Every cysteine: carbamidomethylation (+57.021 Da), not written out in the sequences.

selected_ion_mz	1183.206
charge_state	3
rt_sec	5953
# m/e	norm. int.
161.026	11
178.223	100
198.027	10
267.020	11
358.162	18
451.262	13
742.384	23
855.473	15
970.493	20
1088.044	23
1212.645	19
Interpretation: IEDIDNEDWENPQLCSDYVK[+114.0429]DIYQYLR (fairly confident, 90%)
Modifications: a diglycine remnant of ubiquitin on K20
Elemental formula: C155H227N39O55S
Theoretical neutral mass: 3546.5885 Da
Matched intensity: 50%
Observed mass: 3546.596 Da
Residues the ladder does not order: I1-D3, I4-N11, P12-V19, Y23-Q24, Y25-R27
Marked peaks: 358.162 b3 | 451.262 y3 | 742.384 y5 | 855.473 y6 | 970.493 y7 | 1088.044 y16(2+) | 1212.645 y8

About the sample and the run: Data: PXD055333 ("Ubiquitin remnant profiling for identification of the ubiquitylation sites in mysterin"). The biological source of the sample is Homo sapiens. Sample details: strain: HEK293T; material: cells; genotype: mysterin RING finger mutant (H4014N) overexpression; extract: K-ε-GG ubiquitin remnant peptide enrichment. Digested with trypsin. Acquisition details: instrument Orbitrap Fusion Lumos, fragmentation HCD.